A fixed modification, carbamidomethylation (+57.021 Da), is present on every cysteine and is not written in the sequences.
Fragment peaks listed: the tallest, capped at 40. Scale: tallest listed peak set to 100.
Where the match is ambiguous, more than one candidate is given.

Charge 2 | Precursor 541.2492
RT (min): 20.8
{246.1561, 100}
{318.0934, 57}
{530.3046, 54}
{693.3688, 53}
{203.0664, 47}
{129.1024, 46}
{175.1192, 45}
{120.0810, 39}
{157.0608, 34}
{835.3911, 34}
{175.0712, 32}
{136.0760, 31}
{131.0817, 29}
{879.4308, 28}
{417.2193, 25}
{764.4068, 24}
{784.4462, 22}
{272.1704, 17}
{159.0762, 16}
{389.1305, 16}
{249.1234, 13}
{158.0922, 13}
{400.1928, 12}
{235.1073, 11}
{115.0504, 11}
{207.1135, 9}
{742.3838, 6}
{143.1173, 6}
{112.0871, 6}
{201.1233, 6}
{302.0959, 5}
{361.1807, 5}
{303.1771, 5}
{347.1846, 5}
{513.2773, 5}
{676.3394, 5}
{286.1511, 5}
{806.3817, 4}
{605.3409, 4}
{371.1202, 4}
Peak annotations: 175.1192 (y1 +R), 303.1771 (y2 +Q), 417.2193 (y3 +N), 530.3046 (y4 +L), 693.3688 (y5 +Y), 347.1846 (y5++), 764.4068 (y6 +A), 879.4308 (y7 +D), 203.0664 (b2 +SD), 318.0934 (b3 +D), 389.1305 (b4 +A), 158.0922 (y1-NH3), 286.1511 (y2-NH3), 400.1928 (y3-NH3), 513.2773 (y4-NH3), 676.3394 (y5-NH3), 371.1202 (b4-H2O), 175.0712 (a2), 207.1135 (int. AY-CO), 235.1073 (int. AY), 302.0959 (int. DDA), 112.0871 (imm R-NH3), 136.0760 (imm Y)
Leading candidate: SDDAYLNQR
Estimated confidence: firm
Modifications: none
Molecular formula: C44H68N14O18
Precursor error: +0.2 ppm
Matched intensity: 56%

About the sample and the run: Sample: Oryza sativa. Seedlings treated with ethylene, proteins extracted in NP-40 IP buffer, GFP-Trap bead immunoprecipitation, elution in SDS loading buffer; LC-MS/MS on a Q Exactive. Sample conditions: material: etiolated seedlings; treatment: ethylene; dose: 10 μL/L; time: 8 h ethylene, 2-day-old seedlings; extract: GFP-Trap immunoprecipitation. The proteins were cleaved with trypsin. Spectrometer: Q Exactive.